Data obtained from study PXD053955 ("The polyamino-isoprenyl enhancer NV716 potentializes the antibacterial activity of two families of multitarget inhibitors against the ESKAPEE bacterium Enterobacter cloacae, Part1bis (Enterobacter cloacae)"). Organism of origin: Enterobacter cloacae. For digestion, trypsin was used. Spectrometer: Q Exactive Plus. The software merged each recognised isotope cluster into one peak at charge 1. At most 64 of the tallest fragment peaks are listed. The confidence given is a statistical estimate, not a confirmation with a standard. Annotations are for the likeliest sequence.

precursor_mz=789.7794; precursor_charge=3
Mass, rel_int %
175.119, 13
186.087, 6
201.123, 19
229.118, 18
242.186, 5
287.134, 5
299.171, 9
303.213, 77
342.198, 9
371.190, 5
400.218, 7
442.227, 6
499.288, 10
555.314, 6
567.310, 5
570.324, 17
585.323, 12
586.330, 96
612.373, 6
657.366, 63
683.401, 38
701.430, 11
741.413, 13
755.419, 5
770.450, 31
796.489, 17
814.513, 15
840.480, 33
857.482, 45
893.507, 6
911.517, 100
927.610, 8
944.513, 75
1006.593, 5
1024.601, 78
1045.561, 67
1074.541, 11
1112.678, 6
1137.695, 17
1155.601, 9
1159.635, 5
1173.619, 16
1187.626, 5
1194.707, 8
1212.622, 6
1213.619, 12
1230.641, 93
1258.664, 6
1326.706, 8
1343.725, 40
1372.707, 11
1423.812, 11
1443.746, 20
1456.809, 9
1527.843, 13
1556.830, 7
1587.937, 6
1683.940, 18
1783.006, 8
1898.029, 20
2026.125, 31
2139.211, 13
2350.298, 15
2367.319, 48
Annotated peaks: 175.119 -> y(1) +R | 303.213 -> y(2) +K | 586.330 -> y(5) +PAD | 657.366 -> y(6) +A | 770.450 -> y(7) +L | 857.482 -> y(8) +S | 944.513 -> y(9) +S | 1045.561 -> y(10) +T | 1173.619 -> y(11) +Q | 1230.641 -> y(12) +G | 1343.725 -> y(13) +I | 1456.809 -> y(14) +I | 1527.843 -> y(15) +A | 1683.940 -> y(17) +GV | 1783.006 -> y(18) +V | 1898.029 -> y(19) +D | 2026.125 -> y(20) +K | 2139.211 -> y(21) +I | 229.118 -> b(2) +DI | 342.198 -> b(3) +I | 585.323 -> b(5) +KD | 741.413 -> b(7) +VG | 840.480 -> b(8) +V | 911.517 -> b(9) +A | 1024.601 -> b(10) +I | 1137.695 -> b(11) +I | 1194.707 -> b(12) +G | 1423.812 -> b(14) +QT | 1155.601 -> y(11)-H2O | 1212.622 -> y(12)-H2O | 1213.619 -> y(12)-NH3 | 1326.706 -> y(13)-NH3 | 755.419 -> y(15)-H2O(2+) | 567.310 -> b(5)-H2O | 893.507 -> b(9)-H2O | 1006.593 -> b(10)-H2O | 201.123 -> a(2) | 2367.319 -> p | 186.087 -> int GQ | 242.186 -> int IK | 287.134 -> int GQT | 299.171 -> int IGQ | 371.190 -> int DVGV | 400.218 -> int KDVG
Top candidate: DIIKDVGVAIIGQTSSLAPADKR (prob. 0.99)
PTMs: none | Formula: C103H179N29O34 | Theoretical neutral mass: 2366.3169 Da | Precursor mass error: -0.2 ppm | Cleavages seen: 19 of 22 | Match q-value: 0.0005 | Source protein: Thymidine phosphorylase (deoA, A0A156Q694) | Species: Enterobacter cloacae